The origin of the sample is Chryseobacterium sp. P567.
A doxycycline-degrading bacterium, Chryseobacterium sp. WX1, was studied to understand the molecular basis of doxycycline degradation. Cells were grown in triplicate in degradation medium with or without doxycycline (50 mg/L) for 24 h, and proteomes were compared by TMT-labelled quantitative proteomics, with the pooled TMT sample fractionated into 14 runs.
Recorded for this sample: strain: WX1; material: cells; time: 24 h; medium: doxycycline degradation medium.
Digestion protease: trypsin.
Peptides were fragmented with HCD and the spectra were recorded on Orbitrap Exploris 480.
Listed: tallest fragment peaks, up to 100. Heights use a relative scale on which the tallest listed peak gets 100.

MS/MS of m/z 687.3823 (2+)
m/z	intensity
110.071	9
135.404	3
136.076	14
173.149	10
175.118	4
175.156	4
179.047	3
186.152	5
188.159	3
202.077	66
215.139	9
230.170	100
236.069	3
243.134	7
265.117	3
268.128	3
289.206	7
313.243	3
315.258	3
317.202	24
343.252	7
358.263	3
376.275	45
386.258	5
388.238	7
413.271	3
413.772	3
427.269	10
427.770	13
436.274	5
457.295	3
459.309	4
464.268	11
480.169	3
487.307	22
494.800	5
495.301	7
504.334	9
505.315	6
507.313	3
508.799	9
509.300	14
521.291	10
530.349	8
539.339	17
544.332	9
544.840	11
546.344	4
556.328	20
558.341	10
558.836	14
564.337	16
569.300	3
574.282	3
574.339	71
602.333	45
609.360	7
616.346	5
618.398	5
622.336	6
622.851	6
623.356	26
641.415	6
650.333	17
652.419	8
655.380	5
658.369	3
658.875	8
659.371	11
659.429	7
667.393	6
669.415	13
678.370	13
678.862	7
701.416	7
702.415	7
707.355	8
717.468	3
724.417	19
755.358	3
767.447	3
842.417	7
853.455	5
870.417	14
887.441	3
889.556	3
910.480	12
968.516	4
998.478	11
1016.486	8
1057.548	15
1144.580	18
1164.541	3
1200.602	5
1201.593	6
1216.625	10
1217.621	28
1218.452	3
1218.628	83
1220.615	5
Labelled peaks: y1 = 376.275, y2 = 504.334, y3 = 667.393, y4 = 724.417, y5 = 853.455, y6 = 910.480, y7 = 1057.548, b1 = 317.202, b2 = 464.268, b3 = 521.291, b4 = 650.333, b5 = 707.355, b6 = 870.417, b7 = 998.478, y1-H2O = 358.263, y2-NH3 = 487.307, a1 = 289.206, a2 = 436.274, a4 = 622.336, a6 = 842.417, prec-H2O++ = 678.370, prec-NH3++ = 678.862, immonium Y = 136.076, whole tag = 230.170
Matches:
1) [TMT6plex]-SFGEGYQK[TMT6plex] [0.90]
PTMs: a TMT 6/10/11-plex tag on the N-terminus and a TMT 6/10/11-plex tag on K8 | Formula: C57[13C]8H98N12[15N]2O18 | Theoretical neutral mass: 1372.7393 Da | Precursor mass error: +7.8 ppm | Cleavages seen: 7 of 7 | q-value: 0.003 | Protein match: Esterase family protein (EU348_10560, A0A411DMK2) | Precursor neutral mass: 1372.750 Da | Peptide ends: one end was not made by the enzyme